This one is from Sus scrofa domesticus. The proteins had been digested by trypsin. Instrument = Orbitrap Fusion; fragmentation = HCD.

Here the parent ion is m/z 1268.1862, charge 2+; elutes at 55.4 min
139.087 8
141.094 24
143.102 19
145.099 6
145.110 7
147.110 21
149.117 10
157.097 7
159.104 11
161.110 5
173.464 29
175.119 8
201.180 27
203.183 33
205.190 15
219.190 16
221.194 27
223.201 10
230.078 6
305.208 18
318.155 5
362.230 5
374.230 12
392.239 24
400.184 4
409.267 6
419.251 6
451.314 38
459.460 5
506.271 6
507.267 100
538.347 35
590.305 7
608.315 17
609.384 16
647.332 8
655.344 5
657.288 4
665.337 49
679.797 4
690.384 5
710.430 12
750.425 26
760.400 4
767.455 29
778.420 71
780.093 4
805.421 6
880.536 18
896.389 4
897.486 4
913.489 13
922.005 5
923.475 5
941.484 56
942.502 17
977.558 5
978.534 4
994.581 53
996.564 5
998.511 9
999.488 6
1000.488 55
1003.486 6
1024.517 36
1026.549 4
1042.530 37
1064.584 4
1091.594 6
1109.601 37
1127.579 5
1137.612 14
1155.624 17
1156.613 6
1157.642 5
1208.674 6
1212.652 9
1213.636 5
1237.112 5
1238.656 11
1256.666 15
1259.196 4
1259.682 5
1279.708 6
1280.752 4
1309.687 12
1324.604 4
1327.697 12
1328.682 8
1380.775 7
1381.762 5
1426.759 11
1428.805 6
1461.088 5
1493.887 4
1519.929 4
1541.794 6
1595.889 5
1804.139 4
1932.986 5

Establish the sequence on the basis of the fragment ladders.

Taking the precursor at m/z 1268.1862 with its charge of 2+, we get a neutral mass of 2534.358 Da.

Series: y; read from: C-terminus; start: water plus a proton (19.018):
y1 451.314: +432.296 = K(+304.21)
y2 538.347: +87.033 = S
y3 609.384: +71.037 = A
y4 710.430: +101.046 = T
y5 767.455: +57.025 = G
y6 880.536: +113.081 = L/I
y7 994.581: +114.045 = N
y8 1109.601: +115.020 = tentatively D
y9 1208.674: +99.073 = V
y10 1279.708: +71.034 = A
From the last y ion to the intact peptide (MH+): 1255.66 = a gap that this step does not resolve

The b series is read from the N-terminus and starts from a proton (1.007):
b1 392.239: +391.232 = S with the terminal +304.21
b2 507.267: +115.028 = D
b3 608.315: +101.048 = T
b4 665.337: +57.022 = G
b5 778.420: +113.083 = L/I
b6 941.484: +163.064 = Y
b7 1042.530: +101.046 = T
b8 1155.624: +113.094 = L/I
b9 1256.666: +101.042 = T
b10 1327.697: +71.031 = A
b11 1426.759: +99.062 = V
b12 1541.794: +115.035 = tentatively D

Putting the steps together: [iTRAQ8plex]-SDTGLYTLTAV<115.035>NLGTASK[iTRAQ8plex]. This is not a full sequence. Mass does not tell L from I, so L stands for either.

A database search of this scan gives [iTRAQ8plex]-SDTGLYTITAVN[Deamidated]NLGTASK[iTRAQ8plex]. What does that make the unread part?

Gap 115.035 -> N[Deamidated] (115.027)
Peptide mass: 2534.369 Da (calculated).

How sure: 99%
Matched peaks:
| m/z | ion |
|---|---|
| 230.078 | internal-N[Deamidated]N |
| 392.239 | b1 |
| 400.184 | internal-AVN[Deamidated]N |
| 451.314 | y1 |
| 507.267 | b2 |
| 538.347 | y2 |
| 590.305 | b3-H2O |
| 608.315 | b3 |
| 609.384 | y3 |
| 647.332 | b4-H2O |
| 665.337 | b4 |
| 710.430 | y4 |
| 750.425 | y5-NH3 |
| 767.455 | y5 |
| 778.420 | b5 |
| 880.536 | y6 |
| 913.489 | a6 |
| 923.475 | b6-H2O |
| 941.484 | b6 |
| 977.558 | y7-NH3 |
| 994.581 | y7 |
| 1024.517 | b7-H2O |
| 1042.530 | b7 |
| 1091.594 | y8-H2O |
| 1109.601 | y8 |
| 1137.612 | b8-H2O |
| 1155.624 | b8 |
| 1208.674 | y9 |
| 1238.656 | b9-H2O |
| 1256.666 | b9 |
| 1259.682 | p-NH3^2 |
| 1279.708 | y10 |
| 1309.687 | b10-H2O |
| 1327.697 | b10 |
| 1426.759 | b11 |
| 1541.794 | b12 |